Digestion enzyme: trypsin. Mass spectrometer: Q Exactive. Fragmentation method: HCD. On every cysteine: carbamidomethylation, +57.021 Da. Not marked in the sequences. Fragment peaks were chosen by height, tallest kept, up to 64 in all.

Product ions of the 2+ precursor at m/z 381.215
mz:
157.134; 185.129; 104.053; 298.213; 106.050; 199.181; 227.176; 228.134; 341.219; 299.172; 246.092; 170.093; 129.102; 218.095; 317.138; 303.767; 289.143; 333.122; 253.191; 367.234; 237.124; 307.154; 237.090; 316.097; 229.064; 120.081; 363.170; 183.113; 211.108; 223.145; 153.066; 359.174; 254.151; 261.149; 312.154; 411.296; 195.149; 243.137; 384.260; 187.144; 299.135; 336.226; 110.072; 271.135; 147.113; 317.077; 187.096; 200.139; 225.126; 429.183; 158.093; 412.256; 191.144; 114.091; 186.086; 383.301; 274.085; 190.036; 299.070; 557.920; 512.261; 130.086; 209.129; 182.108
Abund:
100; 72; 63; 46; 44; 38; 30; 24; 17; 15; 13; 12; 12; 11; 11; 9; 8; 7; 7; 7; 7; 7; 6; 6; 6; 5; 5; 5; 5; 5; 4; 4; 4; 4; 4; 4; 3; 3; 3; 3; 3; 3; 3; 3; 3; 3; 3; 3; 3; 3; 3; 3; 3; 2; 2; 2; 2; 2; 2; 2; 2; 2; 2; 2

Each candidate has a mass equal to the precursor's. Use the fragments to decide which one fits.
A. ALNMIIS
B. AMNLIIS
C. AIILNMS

AIILNMS, labeled C. Totals of matched b and y ions: 3 for A, 1 for B and 5 for C.

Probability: 0.85
Annotation:
104.053  imm. M
106.050  y1
157.134  a2
185.129  b2
199.181  int. II-CO
200.139  int. LN-CO
218.095  int. NM-CO
227.176  int. II
228.134  int. LN
237.090  y2
246.092  int. NM
298.213  b3
333.122  y3-H2O
341.219  int. ILN
359.174  int. LNM
383.301  a4
411.296  b4